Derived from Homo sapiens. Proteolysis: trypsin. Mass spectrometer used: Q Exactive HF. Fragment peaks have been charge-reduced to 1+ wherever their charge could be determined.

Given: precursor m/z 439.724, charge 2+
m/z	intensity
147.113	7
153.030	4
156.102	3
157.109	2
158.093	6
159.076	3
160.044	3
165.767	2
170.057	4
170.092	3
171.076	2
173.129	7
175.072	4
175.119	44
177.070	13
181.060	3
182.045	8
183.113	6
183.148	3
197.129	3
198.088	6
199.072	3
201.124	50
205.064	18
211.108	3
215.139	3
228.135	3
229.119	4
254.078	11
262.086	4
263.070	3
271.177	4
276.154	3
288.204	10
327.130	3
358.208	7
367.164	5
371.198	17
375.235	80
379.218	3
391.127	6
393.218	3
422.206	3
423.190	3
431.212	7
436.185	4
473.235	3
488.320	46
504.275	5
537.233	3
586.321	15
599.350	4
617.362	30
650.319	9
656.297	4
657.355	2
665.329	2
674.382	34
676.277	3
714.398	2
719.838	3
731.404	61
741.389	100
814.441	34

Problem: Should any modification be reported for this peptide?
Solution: Yes. Modification list: oxidation on M1.

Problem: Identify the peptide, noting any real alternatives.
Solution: M[+15.9949]GGEISLR (0.99)

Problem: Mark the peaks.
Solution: {"157.109": "y1-H2O", "158.093": "y1-NH3", "173.129": "int. IS-CO", "175.119": "y1", "177.070": "a2", "183.113": "int. IS-H2O", "198.088": "b3-CH4SO", "201.124": "int. IS", "205.064": "b2", "262.086": "b3", "271.177": "y2-NH3", "288.204": "y2", "327.130": "b4-CH4SO", "358.208": "y3-NH3", "375.235": "y3", "391.127": "b4", "431.212": "parent-NH3(2+)", "488.320": "y4", "599.350": "y5-H2O", "617.362": "y5", "657.355": "y6-NH3", "674.382": "y6", "731.404": "y7"}

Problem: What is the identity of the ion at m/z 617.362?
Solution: You are looking at y5 at m/z 617.362, which corresponds to the last 5 residues (EISLR), charge 1+.

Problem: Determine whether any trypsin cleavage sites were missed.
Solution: There are none.

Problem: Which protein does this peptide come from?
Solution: Bifunctional ligase/repressor BirA (birA, P06709, Escherichia coli), residues 310 to 317.